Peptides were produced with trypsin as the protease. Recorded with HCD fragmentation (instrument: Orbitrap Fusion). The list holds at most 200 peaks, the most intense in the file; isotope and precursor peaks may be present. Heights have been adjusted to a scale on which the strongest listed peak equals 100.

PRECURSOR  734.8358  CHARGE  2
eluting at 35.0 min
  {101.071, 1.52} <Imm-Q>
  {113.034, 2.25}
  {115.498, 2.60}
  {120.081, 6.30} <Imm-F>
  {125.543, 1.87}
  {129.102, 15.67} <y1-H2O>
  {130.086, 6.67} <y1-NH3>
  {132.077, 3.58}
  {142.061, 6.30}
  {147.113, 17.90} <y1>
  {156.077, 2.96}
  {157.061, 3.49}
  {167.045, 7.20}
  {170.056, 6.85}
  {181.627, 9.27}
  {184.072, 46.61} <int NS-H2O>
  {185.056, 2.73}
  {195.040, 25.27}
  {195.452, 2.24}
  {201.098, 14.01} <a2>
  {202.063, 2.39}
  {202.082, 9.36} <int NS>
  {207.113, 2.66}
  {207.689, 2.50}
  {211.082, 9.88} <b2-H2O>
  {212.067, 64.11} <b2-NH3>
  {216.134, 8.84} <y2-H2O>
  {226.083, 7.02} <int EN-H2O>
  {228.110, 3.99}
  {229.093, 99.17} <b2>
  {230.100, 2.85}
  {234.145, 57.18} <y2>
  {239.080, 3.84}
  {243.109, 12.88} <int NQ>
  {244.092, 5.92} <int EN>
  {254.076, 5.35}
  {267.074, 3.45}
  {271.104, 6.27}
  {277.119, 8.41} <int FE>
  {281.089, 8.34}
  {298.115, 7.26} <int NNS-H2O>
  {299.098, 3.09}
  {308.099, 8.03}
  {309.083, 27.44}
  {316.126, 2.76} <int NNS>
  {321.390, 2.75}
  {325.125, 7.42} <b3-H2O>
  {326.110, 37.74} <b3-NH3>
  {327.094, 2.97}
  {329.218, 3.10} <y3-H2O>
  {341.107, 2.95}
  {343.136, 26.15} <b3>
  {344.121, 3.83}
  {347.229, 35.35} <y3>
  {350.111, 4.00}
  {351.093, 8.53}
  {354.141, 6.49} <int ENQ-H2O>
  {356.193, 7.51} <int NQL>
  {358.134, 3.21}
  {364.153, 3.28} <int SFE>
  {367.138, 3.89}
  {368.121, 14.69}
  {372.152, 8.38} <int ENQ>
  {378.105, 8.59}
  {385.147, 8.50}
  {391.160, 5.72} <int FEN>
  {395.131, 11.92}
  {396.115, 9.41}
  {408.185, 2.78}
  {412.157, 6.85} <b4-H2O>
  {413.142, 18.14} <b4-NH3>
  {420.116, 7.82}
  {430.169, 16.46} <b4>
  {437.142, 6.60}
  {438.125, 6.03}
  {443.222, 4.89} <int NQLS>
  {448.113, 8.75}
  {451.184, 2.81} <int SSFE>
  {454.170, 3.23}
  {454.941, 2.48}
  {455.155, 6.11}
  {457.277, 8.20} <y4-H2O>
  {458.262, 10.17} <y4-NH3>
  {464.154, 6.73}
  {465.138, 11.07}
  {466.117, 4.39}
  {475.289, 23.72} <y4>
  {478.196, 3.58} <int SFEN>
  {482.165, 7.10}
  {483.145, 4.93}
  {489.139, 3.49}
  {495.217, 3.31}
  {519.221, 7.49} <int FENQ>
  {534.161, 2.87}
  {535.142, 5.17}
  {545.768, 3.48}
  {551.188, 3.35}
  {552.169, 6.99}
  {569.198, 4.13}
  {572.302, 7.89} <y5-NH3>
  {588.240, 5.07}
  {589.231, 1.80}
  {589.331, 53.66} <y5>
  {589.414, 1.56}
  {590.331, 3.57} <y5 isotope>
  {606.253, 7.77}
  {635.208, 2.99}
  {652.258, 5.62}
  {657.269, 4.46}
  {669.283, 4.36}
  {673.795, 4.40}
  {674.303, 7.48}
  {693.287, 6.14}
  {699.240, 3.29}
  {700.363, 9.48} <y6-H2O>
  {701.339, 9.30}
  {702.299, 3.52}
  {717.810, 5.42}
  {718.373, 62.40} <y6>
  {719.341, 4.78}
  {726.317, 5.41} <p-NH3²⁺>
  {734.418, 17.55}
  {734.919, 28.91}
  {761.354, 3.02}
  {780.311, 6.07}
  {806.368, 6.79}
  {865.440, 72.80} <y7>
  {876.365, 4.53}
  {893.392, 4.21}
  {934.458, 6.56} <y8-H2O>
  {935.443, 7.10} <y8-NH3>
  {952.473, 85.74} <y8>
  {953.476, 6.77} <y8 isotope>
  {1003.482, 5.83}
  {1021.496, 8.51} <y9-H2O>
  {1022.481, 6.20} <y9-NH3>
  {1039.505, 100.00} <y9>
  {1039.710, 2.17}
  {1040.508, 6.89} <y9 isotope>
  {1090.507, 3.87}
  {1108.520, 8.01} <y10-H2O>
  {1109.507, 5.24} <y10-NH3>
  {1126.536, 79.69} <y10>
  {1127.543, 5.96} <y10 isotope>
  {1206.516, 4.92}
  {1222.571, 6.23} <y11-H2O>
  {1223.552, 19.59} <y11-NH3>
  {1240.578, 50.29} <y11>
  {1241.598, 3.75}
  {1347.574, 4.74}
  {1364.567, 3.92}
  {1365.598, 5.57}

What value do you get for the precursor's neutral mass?
Mass (neutral) 1467.657 Da, computed as (m/z − 1.00728) × 2.

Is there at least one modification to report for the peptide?
No reportable modification.

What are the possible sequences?
NNNSSSFENQLSK
Confidence: 99%
Alternatives: none close

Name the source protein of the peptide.
Protochlorophyllide reductase C, chloroplastic (PORC, O48741), residues 367 to 379 (other genes whose proteins hold it: 1).